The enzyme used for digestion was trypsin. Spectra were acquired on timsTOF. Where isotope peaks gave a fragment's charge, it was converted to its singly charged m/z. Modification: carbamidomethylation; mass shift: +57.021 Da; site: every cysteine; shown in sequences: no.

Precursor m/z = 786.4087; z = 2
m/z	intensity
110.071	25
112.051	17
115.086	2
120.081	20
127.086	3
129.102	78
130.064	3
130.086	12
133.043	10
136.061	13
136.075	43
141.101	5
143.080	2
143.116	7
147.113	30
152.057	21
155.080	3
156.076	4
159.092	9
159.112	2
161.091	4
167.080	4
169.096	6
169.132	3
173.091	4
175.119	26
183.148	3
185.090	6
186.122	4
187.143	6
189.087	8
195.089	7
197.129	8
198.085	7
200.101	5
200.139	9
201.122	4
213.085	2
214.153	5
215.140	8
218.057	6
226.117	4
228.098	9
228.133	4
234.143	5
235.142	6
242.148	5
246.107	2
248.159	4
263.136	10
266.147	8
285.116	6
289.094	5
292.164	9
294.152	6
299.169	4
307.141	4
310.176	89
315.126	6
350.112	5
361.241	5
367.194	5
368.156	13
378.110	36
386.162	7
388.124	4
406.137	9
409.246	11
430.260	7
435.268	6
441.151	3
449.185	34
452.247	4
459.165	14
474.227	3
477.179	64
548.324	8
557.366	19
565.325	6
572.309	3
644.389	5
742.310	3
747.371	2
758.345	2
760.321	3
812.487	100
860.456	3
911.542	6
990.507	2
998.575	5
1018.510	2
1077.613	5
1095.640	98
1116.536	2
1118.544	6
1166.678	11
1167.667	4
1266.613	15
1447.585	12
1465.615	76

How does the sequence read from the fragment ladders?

The precursor at m/z 786.4087 with charge 2+ has a neutral mass of 1570.803 Da.

y ladder from the C-terminus, baseline water + proton = 19.018:
y1 147.113: +128.095 = K
y2 248.159: +101.046 = T
y3 361.241: +113.082 = L/I
y5 557.366: +196.125 = a gap that could be P + V
y6 644.389: +87.023 = S
y8 812.487: +168.098 = a gap that could be A + P
y9 911.542: +99.055 = V
y10 998.575: +87.033 = S
y11 1095.640: +97.065 = P
y12 1166.678: +71.038 = A
From the end of the y ladder to the whole peptide (MH+): 405.13 = a gap of unknown composition

b fragments, read from the N-terminus, starting with one proton (1.007):
b2 189.087: +188.080 = a gap that could be G + M, or S + T
b3 246.107: +57.020 = G
b4 406.137: +160.030 = C(+57.02)
b5 477.179: +71.042 = A
b(n) 760.321: +283.142 = a gap that could be P + W

That gives [188.080]GCAPSV[168.098]S[196.125]LTK; these steps do not settle the rest. Read L as L or I.

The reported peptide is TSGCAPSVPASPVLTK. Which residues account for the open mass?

188.080: TS, 188.080 by calculation
168.098: PA, 168.090 by calculation
196.125: PV, 196.121 by calculation
Calculated mass 1570.802 Da; observed 1570.803 Da.

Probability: 99%
Fragment matches: 129.10 (y1-H2O); 130.09 (y1-NH3); 133.04 (immonium C(cam)); 147.11 (y1); 161.09 (a2); 189.09 (b2); 228.10 (b3-H2O); 246.11 (b3); 248.16 (y2); 289.09 (int. GCA); 361.24 (y3); 388.12 (b4-H2O); 406.14 (b4); 452.25 (int. PSVPA); 459.17 (b5-H2O); 477.18 (b5); 548.32 (y11^2); 557.37 (y5); 644.39 (y6); 742.31 (b8-H2O); 760.32 (b8); 812.49 (y8); 911.54 (y9); 998.58 (y10); 1077.61 (y11-H2O); 1095.64 (y11); 1166.68 (y12)